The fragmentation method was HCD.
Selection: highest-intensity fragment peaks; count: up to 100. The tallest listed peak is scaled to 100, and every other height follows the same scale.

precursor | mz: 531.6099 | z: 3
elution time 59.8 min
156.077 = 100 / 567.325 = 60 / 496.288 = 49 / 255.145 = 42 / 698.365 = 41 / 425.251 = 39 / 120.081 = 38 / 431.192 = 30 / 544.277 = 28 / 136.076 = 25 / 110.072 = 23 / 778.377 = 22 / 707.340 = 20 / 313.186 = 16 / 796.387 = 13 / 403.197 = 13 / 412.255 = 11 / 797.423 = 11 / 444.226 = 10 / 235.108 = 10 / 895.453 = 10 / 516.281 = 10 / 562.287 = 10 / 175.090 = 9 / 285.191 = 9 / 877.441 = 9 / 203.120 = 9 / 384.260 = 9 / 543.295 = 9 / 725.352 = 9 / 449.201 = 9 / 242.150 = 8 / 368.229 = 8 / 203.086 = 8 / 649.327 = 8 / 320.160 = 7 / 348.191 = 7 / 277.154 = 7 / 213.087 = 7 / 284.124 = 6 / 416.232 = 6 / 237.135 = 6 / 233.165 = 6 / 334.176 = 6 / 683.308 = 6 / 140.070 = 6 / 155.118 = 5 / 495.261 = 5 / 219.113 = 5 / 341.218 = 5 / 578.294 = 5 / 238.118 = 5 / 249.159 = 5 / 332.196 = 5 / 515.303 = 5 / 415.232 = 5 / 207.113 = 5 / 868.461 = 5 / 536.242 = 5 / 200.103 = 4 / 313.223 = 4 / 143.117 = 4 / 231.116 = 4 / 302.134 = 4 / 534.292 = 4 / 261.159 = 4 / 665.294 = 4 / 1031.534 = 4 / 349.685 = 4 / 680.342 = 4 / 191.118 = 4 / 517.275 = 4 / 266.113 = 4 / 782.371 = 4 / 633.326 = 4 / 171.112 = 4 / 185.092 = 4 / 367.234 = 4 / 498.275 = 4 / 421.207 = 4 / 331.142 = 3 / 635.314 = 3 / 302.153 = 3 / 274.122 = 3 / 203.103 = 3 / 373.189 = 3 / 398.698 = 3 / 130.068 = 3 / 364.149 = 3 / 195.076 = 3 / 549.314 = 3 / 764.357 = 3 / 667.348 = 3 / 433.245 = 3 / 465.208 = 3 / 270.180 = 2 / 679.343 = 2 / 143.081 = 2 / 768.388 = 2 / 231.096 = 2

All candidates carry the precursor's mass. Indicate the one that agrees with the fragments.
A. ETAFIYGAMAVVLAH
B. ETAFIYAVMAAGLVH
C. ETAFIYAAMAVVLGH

(B)
Per candidate, the matched b and y ions number 10 for A, 16 for B and 12 for C.

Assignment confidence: 0.99
Peaks accounted for:
156.077 → y1
567.325 → y6
496.288 → y5
255.145 → y2
698.365 → y7
425.251 → y4
120.081 → imm F
431.192 → b4-18
544.277 → b5-18
136.076 → imm Y
110.072 → imm H
778.377 → b7-18
707.340 → b6-18
313.186 → internal AAGL
796.387 → b7
235.108 → internal YA
895.453 → b8
562.287 → b5
175.090 → internal MA-28
877.441 → b8-18
203.120 → internal VM-28
725.352 → b6
449.201 → b4
242.150 → internal AGL
368.229 → y3
203.086 → internal MA
320.160 → internal TAF
348.191 → internal IYA
277.154 → internal IY
213.087 → b2-18
284.124 → b3-18
237.135 → y2-18
233.165 → internal FI-28
334.176 → internal YAV
495.261 → internal AFIY
219.113 → internal AF
341.218 → internal AGLV
249.159 → internal IY-28
332.196 → internal AFI
207.113 → internal YA-28
200.103 → internal AAG
143.117 → internal AV-28
231.116 → internal VM
302.134 → b3
534.292 → a5
261.159 → internal FI
1031.534 → y10
349.685 → y7^2
191.118 → internal AF-28
171.112 → internal AV
421.207 → a4
331.142 → internal MAAG
302.153 → internal AVM
274.122 → internal MAA
203.103 → a2
373.189 → internal AVMA
433.245 → internal TAFI
270.180 → internal GLV
143.081 → internal AA
768.388 → a7
231.096 → b2